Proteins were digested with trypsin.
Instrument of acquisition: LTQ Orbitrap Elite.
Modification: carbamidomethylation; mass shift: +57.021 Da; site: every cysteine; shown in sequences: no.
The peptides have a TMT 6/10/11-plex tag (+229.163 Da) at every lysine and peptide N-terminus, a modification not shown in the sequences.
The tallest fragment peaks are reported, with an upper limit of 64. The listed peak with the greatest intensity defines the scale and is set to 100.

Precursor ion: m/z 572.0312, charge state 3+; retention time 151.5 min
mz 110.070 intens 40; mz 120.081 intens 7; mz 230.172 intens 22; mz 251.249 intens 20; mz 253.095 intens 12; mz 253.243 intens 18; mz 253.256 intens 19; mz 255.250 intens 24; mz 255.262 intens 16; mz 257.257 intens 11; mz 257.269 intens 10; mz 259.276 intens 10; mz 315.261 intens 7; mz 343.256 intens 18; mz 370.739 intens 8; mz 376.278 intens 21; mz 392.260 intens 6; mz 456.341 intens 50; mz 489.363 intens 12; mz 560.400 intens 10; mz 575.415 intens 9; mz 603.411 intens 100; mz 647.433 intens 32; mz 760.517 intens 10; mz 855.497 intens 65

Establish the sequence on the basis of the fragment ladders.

Taking the precursor at m/z 572.0312 with its charge of 3+, we get a neutral mass of 1713.072 Da.

The y series is read from the C-terminus and starts from water plus a proton (19.018):
y1 376.278: +357.260 = K(+229.16)
y2 489.363: +113.085 = L/I
y3 560.400: +71.037 = A
y4 647.433: +87.033 = S
y5 760.517: +113.084 = L/I
From the last y ion up to MH+: 953.56 = residues not identified by this step

b series, read from the N-terminus, beginning at a proton (1.007):
b1 343.256: +342.249 = L/I with the terminal +229.16
b2 456.341: +113.085 = L/I
b3 603.411: +147.070 = F
b5 855.497: +252.086 = a gap consistent with D + H

Given the precursor mass, the b ion at 855.497 and the y ion at 760.517 break bonds that are 99.07 apart: V

These steps get as far as LLF[gap 252.086]VLSALK, leaving the gaps open. I and L are not distinguished.

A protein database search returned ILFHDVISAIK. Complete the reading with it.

- HD: calculated 252.086, observed 252.086
The peptide's calculated mass is 1713.059 Da.

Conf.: 0.99
Fragment assignments: [(120.081, "immonium F"), (230.172, "cleaved tag"), (253.095, "int. HD"), (315.261, "a1"), (343.256, "b1"), (370.739, "b4^2"), (376.278, "y1"), (456.341, "b2"), (489.363, "y2"), (560.400, "y3"), (575.415, "a3"), (603.411, "b3"), (647.433, "y4"), (760.517, "y5"), (855.497, "b5")]